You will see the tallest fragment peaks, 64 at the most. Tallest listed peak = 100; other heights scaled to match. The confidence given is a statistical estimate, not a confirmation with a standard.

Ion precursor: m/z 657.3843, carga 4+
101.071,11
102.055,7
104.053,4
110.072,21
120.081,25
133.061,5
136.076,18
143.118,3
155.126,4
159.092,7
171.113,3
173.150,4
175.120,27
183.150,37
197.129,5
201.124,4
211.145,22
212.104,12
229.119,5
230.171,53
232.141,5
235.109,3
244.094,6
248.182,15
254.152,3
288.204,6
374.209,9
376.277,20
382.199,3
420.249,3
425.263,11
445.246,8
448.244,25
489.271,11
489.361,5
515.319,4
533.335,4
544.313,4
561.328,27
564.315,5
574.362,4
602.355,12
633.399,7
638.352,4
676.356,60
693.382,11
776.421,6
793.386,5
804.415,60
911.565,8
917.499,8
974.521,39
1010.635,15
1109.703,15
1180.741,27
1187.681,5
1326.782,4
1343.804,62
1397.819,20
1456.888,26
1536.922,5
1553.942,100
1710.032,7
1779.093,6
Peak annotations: imm(Q) 101.071 | imm(E) 102.055 | imm(M) 104.053 | imm(H) 110.072 | imm(Y) 136.076 | int(LG-CO) 143.118 | int(LG) 171.113 | y1 175.120 | int(PL-CO) 183.150 | int(VP) 197.129 | int(LD-CO) 201.124 | int(PL) 211.145 | int(LD) 229.119 | whole tag 230.171 | int(YA) 235.109 | int(DQ) 244.094 | int(GVP) 254.152 | y2 288.204 | int(PLY) 374.209 | a2 420.249 | y3 425.263 | int(PLYA) 445.246 | b2 448.244 | a3 533.335 | int(PLYAV) 544.313 | b3 561.328 | b4 676.356 | a5 776.421 | b5 804.415 | y5 911.565 | b6 917.499 | b7 974.521 | y6 1010.635 | y7 1109.703 | y8 1180.741 | y9-NH3 1326.782 | y9 1343.804 | y10 1456.888 | y11-NH3 1536.922 | y11 1553.942 | y13 1710.032
Proposed sequence: (tmt)-SMLDQLGVPLYAVVK(tmt)EHIR, 0.99
Modifications: a TMT 6/10/11-plex tag on the N-terminus and a TMT 6/10/11-plex tag on K15
Chemical formula: C114[13C]8H202N28[15N]2O31S
Monoisotopic mass: 2625.5082 Da
Error: -0.0 ppm
Protein match: Peroxiredoxin-like 2A (PRXL2A, Q9BRX8)
Position in protein: 100-118
Organism: Homo sapiens
Neutral mass: 2625.508 Da

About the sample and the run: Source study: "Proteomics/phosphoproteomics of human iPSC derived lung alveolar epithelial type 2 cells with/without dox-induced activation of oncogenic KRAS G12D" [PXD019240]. The origin of the sample is Homo sapiens. Conditions of this sample: strain: iPSC line with NKX2-1 GFP and SFTPC tdTomato reporters; material: iPSC-derived alveolar epithelial type 2 cells; genotype: doxycycline-inducible KRAS G12D in AAVS1; extract: whole proteome; tmt mix: doxycycline vs vehicle. The protease here was trypsin. Instrument | Q Exactive HF-X. Fragment peaks have been charge-reduced to 1+ wherever their charge could be determined.